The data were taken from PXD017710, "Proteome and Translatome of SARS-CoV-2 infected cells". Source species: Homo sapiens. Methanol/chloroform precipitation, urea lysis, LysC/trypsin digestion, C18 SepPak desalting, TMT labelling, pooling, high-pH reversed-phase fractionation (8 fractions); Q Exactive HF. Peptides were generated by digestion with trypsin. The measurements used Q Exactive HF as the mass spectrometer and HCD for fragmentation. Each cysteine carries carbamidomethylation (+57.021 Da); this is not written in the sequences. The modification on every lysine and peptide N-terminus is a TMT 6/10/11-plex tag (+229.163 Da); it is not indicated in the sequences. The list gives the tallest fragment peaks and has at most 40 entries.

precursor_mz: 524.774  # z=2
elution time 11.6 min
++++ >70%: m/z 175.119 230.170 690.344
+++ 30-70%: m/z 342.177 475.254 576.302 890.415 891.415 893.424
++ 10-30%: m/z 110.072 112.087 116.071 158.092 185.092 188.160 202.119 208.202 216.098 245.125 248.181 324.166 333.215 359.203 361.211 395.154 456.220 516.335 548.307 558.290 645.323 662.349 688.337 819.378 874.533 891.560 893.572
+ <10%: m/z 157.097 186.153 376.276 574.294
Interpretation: MNTNPSR, 0.99
Explained intensity: 64% | Organism: Homo sapiens | Measured neutral mass: 1047.533 Da | Residues whose order the peaks leave open: P5-S6
Fragment matches:
112.087	immonium R-17
157.097	internal-PS-28
158.092	y1-17
175.119	y1
185.092	internal-PS
216.098	internal-NT
230.170	intact tag
245.125	y2-17
333.215	a1
342.177	y3-17
359.203	y3
361.211	b1
456.220	y4-17
475.254	b2
548.307	a3
558.290	b3-18
574.294	y5
576.302	b3
662.349	a4
688.337	y6
690.344	b4